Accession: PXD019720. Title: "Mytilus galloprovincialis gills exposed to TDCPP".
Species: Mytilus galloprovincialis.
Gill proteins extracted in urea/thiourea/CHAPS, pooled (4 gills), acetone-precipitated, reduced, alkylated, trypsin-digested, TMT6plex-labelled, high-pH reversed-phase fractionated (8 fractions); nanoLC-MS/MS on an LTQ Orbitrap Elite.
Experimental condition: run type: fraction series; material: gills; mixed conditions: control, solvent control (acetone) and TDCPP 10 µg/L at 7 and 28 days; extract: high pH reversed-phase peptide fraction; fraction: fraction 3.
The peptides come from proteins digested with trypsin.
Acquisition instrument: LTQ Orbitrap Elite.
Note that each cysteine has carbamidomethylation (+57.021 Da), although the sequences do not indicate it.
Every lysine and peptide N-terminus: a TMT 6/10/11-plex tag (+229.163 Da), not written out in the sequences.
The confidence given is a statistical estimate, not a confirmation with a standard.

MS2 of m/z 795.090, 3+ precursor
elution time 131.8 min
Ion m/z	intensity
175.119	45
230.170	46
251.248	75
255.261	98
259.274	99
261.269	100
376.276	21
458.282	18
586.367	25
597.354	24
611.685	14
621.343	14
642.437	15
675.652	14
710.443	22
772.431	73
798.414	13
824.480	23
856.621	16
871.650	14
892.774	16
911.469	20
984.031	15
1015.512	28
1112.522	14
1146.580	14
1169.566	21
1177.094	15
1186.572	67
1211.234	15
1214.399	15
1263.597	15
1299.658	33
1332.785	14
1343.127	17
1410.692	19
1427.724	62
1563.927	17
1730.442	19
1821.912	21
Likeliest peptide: IDRLNDQLGNNEGELANLR (90%)
PTMs: only the fixed ones
Calculated mass: 2382.2454 Da
Bonds covered: 8 of 18
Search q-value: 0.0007
Order taken from the database: I1-D2, R3-D6, G9-N10, N11-E12, G13-E14, L15-L18
Assignments:
- y1, 175.12
- tag ion, 230.17
- b2, 458.28
- y5, 586.37
- b3-NH3, 597.35
- b4-NH3, 710.44
- y7, 772.43
- b5-NH3, 824.48
- y9, 1015.51
- y10-NH3, 1112.52
- y11-NH3, 1169.57
- y11, 1186.57
- y12, 1299.66
- y13-NH3, 1410.69
- y13, 1427.72